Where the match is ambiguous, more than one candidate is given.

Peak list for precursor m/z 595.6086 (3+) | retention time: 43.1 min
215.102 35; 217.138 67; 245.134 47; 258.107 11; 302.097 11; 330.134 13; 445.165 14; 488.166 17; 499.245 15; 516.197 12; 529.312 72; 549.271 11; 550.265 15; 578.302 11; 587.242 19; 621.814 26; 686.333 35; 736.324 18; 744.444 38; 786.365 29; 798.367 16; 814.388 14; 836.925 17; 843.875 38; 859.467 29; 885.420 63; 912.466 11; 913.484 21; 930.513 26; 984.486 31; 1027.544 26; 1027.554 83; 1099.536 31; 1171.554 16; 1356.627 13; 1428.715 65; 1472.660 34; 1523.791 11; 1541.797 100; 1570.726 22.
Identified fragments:
mz,ion
549.271,y4
686.333,y5 +H
814.388,y6 +Q
885.420,y7 +A
984.486,y8 +V
1099.536,y9 +D
550.265,y9^2
1356.627,y12 +DAA
736.324,y13^2 +D
1570.726,y14 +V
215.102,b2 +VD
258.107,DAA internal
302.097,DDA internal
Likeliest peptide: VDVDDAADVAQHC[Carbamidomethyl]EIK (99%)
Chemical formula: C73H117N21O29S
Calculated mass: 1783.8047 Da
Precursor error: -0.4 ppm
Cleavages seen: 9 of 15
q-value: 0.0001
Residues the ladder does not order: V1-D2, D5-A7, C13-K16
Looks chimeric with: LMLGETNPADSKPGSIR/3 at m/z 595.98, with b2 245.134, y5 529.312, y8 859.467, y10 1027.554, y14 1428.715, y15 1541.797

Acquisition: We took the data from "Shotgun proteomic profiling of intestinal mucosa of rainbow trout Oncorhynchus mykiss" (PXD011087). Material from Oncorhynchus mykiss was analysed. Rainbow trout were bath-exposed to Yersinia ruckeri biotype 1 (CSF007-82) or biotype 2 (A7959-11), or mock-exposed to sterile broth, and the posterior intestinal mucosa was sampled to profile proteome changes. Pools of three fish form three biological replicates per group; these runs are the information-dependent acquisition runs at 3 days post exposure. Recorded for this sample: material: posterior intestinal mucosa; treatment: mock exposure (sterile tryptic soya broth); time: 3 days post exposure; extract: FASP tryptic digest. Cleaved with trypsin. Recorded on TripleTOF 5600.